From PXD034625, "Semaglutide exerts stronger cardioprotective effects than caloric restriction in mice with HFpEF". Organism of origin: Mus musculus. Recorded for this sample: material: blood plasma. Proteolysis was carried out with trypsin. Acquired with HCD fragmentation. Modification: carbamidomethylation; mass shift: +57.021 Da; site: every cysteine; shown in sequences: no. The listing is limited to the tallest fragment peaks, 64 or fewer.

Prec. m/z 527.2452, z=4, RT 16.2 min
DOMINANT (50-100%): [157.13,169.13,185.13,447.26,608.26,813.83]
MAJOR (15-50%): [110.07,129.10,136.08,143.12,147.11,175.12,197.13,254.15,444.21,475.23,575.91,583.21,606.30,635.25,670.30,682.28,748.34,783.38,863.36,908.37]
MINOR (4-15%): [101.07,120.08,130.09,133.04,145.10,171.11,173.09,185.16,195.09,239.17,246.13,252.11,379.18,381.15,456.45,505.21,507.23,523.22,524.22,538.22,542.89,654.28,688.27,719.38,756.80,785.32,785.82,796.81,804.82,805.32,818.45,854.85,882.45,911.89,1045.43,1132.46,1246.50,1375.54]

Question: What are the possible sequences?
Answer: LAVPVGGHENSHCICGNER
Posterior probability: 99%

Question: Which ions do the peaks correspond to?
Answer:
mz,ion
185.13,b2
169.13,VP-CO internal
813.83,y14++
157.13,a2
608.26,y16+++
110.07,Imm-H
863.36,y15++
635.25,y5
908.37,y7
254.15,PVG internal
197.13,VP internal
175.12,y1
748.34,y6
575.91,y15+++
143.12,AV-CO internal
475.23,y4
756.80,y12++
542.89,y14+++
805.32,y14-NH3++
911.89,y16++
1045.43,y8
1246.50,y10
252.11,GGH internal
804.82,y14-H2O++
688.27,y11++
785.82,y13++ 13C
171.11,AV internal
456.45,y16++++
523.22,y8++
133.04,Imm-C(cam)
195.09,GH internal
1375.54,y11
381.15,HEN internal
1132.46,y9
785.32,y13++
854.85,y15-NH3++